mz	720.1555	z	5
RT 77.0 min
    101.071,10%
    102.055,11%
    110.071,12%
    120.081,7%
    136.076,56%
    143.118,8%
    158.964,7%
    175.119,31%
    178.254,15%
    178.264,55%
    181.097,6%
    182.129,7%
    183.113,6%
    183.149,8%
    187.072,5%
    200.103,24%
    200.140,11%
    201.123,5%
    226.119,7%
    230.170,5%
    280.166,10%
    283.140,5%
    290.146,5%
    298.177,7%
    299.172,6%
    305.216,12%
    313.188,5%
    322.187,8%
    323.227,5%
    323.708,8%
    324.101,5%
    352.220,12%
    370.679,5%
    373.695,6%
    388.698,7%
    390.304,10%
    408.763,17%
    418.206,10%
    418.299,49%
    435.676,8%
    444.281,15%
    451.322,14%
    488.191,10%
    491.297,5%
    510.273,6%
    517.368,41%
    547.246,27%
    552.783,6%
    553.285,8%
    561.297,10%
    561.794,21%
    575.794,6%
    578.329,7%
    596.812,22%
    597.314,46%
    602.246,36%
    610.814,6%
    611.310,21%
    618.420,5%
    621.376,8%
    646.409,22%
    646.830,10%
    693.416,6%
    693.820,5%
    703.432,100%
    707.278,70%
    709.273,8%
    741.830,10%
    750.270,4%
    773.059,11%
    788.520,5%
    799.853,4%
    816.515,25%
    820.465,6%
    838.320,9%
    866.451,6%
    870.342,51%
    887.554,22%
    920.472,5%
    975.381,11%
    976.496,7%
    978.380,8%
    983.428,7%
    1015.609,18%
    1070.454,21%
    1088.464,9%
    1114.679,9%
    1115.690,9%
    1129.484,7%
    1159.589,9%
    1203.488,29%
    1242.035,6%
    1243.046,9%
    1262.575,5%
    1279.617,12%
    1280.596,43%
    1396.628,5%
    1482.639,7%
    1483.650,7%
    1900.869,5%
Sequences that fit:
1. [TMTpro]-LVEGLAQVPQGHC[Carbamidomethyl]EEHLDPLSIYC[Carbamidomethyl]EQDR	secure, 99%
Modifications: a TMTpro tag on the N-terminus, carbamidomethylation on C13 and carbamidomethylation on C24
Theoretical neutral mass: 3595.7360 Da
Intensity explained: 57%
Bond coverage: 19 of 27
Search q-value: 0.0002
Neutral mass: 3595.741 Da
Peak annotations: 101.071 [immonium Q], 102.055 [immonium E], 110.071 [immonium H], 136.076 [immonium Y], 175.119 [y1], 183.113 [internal LS-H2O], 187.072 [internal EG], 200.103 [internal AQ], 201.123 [internal LS], 226.119 [internal PQ], 280.166 [internal PLS-H2O], 283.140 [internal PQG], 290.146 [y2], 298.177 [internal PLS], 299.172 [internal AQV], 305.216 [intact tag], 313.188 [internal LAQ], 324.101 [internal YC[Carbamidomethyl]], 390.304 [a1], 418.206 [y3], 418.299 [b1], 435.676 [y6^2], 517.368 [b2], 547.246 [y4], 618.420 [a3], 646.409 [b3], 703.432 [b4], 707.278 [y5], 709.273 [internal PQGHC[Carbamidomethyl]E], 773.059 [b18^3], 788.520 [a5], 816.515 [b5], 870.342 [y6], 887.554 [b6], 976.496 [b15^2], 983.428 [y7], 1015.609 [b7], 1070.454 [y8], 1114.679 [b8], 1115.690 [b8 13C], 1129.484 [y18^2], 1242.035 [y20^2], 1262.575 [y10-H2O], 1280.596 [y10]

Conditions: Material from Mus musculus was analysed. Conditions of this sample: material: heart. Protein cleavage by trypsin. The spectra come from Orbitrap Fusion Lumos, and fragmentation was by HCD.